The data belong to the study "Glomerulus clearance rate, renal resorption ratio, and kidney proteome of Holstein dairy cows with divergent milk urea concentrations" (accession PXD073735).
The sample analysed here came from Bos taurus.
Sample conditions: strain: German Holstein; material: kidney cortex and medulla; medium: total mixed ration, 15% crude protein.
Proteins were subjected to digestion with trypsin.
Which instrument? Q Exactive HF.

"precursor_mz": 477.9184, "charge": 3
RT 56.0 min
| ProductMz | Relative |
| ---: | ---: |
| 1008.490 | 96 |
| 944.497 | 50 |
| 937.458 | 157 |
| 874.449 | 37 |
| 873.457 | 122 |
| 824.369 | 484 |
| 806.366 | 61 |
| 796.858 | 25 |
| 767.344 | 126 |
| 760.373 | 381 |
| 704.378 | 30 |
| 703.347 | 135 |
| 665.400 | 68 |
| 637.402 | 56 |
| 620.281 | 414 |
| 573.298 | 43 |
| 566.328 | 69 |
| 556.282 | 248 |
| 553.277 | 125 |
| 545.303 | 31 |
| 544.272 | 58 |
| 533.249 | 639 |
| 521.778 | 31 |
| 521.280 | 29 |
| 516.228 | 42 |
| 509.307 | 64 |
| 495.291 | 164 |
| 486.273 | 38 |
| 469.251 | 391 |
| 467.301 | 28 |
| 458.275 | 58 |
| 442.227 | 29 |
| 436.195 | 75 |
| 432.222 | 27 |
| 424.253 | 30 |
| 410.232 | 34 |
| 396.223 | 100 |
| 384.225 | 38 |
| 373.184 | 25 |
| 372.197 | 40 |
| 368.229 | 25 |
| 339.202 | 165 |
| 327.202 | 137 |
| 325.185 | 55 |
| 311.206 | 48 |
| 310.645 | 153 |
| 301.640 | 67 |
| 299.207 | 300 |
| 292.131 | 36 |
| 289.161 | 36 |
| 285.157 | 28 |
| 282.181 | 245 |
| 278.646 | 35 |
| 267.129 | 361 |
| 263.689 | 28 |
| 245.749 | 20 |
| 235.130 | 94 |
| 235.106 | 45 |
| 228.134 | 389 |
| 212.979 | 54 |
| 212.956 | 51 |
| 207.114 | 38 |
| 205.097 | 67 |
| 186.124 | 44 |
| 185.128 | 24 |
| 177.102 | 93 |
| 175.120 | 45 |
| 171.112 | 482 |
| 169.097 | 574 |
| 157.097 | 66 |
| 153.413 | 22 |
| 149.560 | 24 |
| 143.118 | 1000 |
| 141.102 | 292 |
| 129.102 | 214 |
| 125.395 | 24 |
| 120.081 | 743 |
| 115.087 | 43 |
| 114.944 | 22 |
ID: AVGVPALGFSPM(ox)NR, 99%
Mods: oxidation on M12
Cleavages seen: 12 of 13
Neutral mass: 1430.733 Da
Residues the ladder does not order: A1-V2
Identified fragments: 120.081 -> immonium F; 129.102 -> internal VG-28; 141.102 -> internal PA-28; 143.118 -> a2; 157.097 -> internal VG; 169.097 -> internal PA; 171.112 -> b2; 175.120 -> y1; 177.102 -> internal GF-28; 185.128 -> internal AL; 205.097 -> internal GF; 207.114 -> internal FS-28; 228.134 -> b3; 235.106 -> internal FS; 235.130 -> y4-64^2; 267.129 -> y4^2; 278.646 -> y5-64^2; 282.181 -> internal PAL; 289.161 -> y2; 292.131 -> internal GFS; 299.207 -> a4; 301.640 -> y5-18^2; 310.645 -> y5^2; 325.185 -> internal GVPA; 327.202 -> b4; 339.202 -> internal PALG; 372.197 -> y3-64; 424.253 -> b5; 436.195 -> y3; 469.251 -> y4-64; 486.273 -> internal PALGF; 495.291 -> b6; 516.228 -> y4-17; 521.280 -> y10-64^2; 521.778 -> y10-64^2 iso1; 533.249 -> y4; 544.272 -> y10-18^2; 553.277 -> y10^2; 556.282 -> y5-64; 573.298 -> internal PALGFS; 620.281 -> y5; 637.402 -> a8; 665.400 -> b8; 703.347 -> y6-64; 760.373 -> y7-64; 767.344 -> y6; 806.366 -> y7-18; 824.369 -> y7; 873.457 -> y8-64; 937.458 -> y8; 944.497 -> y9-64; 1008.490 -> y9